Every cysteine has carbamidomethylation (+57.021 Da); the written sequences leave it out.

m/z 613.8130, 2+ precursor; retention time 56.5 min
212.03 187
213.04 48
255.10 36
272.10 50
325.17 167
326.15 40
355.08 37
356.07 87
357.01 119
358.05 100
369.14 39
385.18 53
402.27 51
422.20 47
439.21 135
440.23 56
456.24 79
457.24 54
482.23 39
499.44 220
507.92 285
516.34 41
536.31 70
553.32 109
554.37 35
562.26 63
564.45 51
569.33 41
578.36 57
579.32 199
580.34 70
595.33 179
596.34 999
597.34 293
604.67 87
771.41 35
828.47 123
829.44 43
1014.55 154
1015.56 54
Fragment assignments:
569.33,y5
771.41,y7 +SD
828.47,y8 +G
1014.55,y9 +W
507.92,y9²⁺
564.45,y10²⁺ +L
456.24,b4
604.67,precursor-H2O²⁺
829.44,y8 13C
1015.56,y9 13C
ID: VLWGSDDLHGK (near certain, 99%)
Theoretical neutral mass: 1225.6091 Da; Intensity explained: 21%; Bonds covered: 5 of 10; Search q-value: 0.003; From protein: Phenylalanine dehydrogenase (HNR31_001958, A0A7W0BZ31); Residues: 172-182; Organism: Thermaerobacillus caldiproteolyticus

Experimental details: This sample is of Thermaerobacillus caldiproteolyticus origin. Recorded for this sample: strain: 1A02591; material: culture supernatant (secretome); medium: casein medium (0.3% casein, 0.2% yeast extract, artificial seawater, pH 7.5); time: 12 h growth at 55°C; extract: TCA/acetone precipitated proteins, trypsin digest; genome: JAEILW000000000. Protein cleavage by trypsin. Peptides were fragmented with CID and the spectra were recorded on LTQ Orbitrap Elite. Fragments were measured at unit resolution, so match them within 0.5 m/z.